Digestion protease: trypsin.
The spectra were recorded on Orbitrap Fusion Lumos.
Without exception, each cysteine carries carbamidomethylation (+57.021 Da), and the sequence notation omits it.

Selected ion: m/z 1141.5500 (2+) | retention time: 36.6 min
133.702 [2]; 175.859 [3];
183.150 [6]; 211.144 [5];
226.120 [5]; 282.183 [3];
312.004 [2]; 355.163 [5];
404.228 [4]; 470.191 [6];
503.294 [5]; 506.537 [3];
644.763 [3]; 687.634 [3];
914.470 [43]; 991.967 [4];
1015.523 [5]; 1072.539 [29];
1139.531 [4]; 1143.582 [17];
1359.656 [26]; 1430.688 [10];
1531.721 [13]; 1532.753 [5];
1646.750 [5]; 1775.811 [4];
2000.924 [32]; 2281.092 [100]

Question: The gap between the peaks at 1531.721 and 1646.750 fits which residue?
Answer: The residue mass of aspartate (D) is 115.027, which matches the gap of 115.029.

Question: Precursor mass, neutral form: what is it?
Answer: 2281.085 Da, found by subtracting 1.00728 from the m/z and multiplying the difference by 2.

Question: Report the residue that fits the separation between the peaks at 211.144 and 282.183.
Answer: The interval measures 71.039 and matches alanine (A), residue mass 71.037.

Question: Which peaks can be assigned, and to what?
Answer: y3 +QTR (404.228), y4 +V (503.294), y8 (914.470), y9 +T (1015.523), y10 +G (1072.539), y11 +A (1143.582), y13 +SE (1359.656), y14 +A (1430.688), y15 +T (1531.721), y16 +D (1646.750), y17 +E (1775.811), y19 +PQ (2000.924), b2 +LP (211.144), b3 +A (282.183), b11 (1139.531), y19-H2O 2+ (991.967), a2 (183.150), internal-PQ (226.120), internal-PQE (355.163), internal-PQED (470.191)

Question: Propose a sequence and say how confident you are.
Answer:
- LPAPQEDTASEAGTPQGEVQTR [almost certain, 99%]

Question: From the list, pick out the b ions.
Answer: b2, b3 and b11.

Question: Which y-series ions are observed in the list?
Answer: y3, y4, y8, y9, y10, y11, y13, y14, y15, y16, y17 and y19.

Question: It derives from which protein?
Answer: RNA-binding protein Raly (Raly, Q64012), residues 261 to 282.